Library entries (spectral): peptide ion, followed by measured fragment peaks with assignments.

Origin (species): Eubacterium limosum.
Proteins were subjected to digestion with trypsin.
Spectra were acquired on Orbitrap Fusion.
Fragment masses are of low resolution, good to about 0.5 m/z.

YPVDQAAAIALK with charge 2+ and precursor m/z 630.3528
228.2 10
261.1 13 b2
331.2 10 y3
367.2 17
412.2 10
444.3 13 y4
452.2 10
465.5 10
475.3 14 b4
480.5 17
498.4 22 y5-NH3
508.6 15
511.4 14
549.0 100 y11^2
555.0 12
578.3 16
581.2 12
586.3 25 y6 or b5-NH3
587.7 17
594.2 11
595.0 100
595.8 14
603.3 22 b5
604.2 54
605.2 19
606.4 14
609.0 39
610.1 23
612.3 43
613.1 28
615.4 10
618.3 13
620.1 14
621.0 88 parent-H2O^2
621.9 56
623.2 10
624.3 18
651.3 13
657.4 22 y7
679.2 12
702.5 10
747.5 10
748.4 16
749.4 10
785.5 21 y8
786.5 14
846.5 15
847.5 23
848.5 17
853.4 10
865.6 14
866.5 16
900.5 47 y9
901.6 22 y9+i
929.5 10 b9
960.6 14
968.5 11
969.5 10
970.6 19
999.6 28 y10
1000.6 28
1016.6 17
1031.6 53
1032.6 14
Reliability: 99%